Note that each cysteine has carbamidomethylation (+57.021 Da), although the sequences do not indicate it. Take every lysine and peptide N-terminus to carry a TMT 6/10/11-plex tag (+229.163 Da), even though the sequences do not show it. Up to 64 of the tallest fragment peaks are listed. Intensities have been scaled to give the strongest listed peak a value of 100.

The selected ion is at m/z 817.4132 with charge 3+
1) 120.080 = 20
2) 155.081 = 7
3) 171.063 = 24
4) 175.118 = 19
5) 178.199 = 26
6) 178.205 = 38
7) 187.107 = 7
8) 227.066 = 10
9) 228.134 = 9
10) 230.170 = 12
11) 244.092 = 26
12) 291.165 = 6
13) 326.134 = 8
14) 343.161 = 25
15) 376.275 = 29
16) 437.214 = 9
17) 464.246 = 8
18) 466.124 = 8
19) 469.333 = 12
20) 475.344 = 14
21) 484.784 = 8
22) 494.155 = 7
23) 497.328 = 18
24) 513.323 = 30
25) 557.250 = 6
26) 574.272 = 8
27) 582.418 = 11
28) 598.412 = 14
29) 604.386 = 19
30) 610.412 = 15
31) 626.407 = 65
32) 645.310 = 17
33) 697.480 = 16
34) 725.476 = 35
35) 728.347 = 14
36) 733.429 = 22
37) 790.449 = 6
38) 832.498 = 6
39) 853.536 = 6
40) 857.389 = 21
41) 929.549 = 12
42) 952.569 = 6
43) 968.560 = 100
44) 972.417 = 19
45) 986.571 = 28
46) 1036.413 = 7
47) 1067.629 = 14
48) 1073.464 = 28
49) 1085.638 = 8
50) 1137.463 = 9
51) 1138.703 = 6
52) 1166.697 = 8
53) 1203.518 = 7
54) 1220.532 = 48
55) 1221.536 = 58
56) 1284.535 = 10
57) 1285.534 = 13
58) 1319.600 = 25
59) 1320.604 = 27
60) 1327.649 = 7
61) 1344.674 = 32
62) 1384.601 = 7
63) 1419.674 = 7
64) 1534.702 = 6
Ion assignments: F immonium = 120.080 | y1+ = 175.118 | whole tag = 230.170 | VQD internal = 343.161 | y3+ = 437.214 | b3+ = 513.323 | y4-NH3+ = 557.250 | y4+ = 574.272 | a4+ = 598.412 | b4+ = 626.407 | y5+ = 645.310 | a5+ = 697.480 | b5+ = 725.476 | y6-CH4SO+ = 728.347 | b6+ = 853.536 | y7-CH4SO+ = 857.389 | b7+ = 968.560 | y8-CH4SO+ = 972.417 | y8+ = 1036.413 | b8+ = 1067.629 | y9-CH4SO+ = 1073.464 | y9+ = 1137.463 | a9+ = 1138.703 | b9+ = 1166.697 | y10-CH4SO+ = 1220.532 | y10-CH4SO+ 13C = 1221.536 | y10+ = 1284.535 | y10+ 13C = 1285.534 | y11-CH4SO+ = 1319.600 | y11-CH4SO+ 13C = 1320.604
Best candidate: GP[Oxidation]LLVQDVVFTDEM[Oxidation]AHFDR
Assignment confidence: leaning, 70%
Also possible: something unlisted, doubtful, 30%
Measured neutral mass: 2449.218 Da

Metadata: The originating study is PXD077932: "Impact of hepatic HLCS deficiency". The sample material stems from Mus musculus. The sample: run type: fraction series; material: liver; genotype: Hlcs floxed; time: 24 h fasted; tmt mix: eGFP-injected control and iCre-injected Hlcs liver knockout; fraction: 21. Proteins were subjected to digestion with trypsin. The measurements used Orbitrap Fusion Lumos as the mass spectrometer and HCD for fragmentation.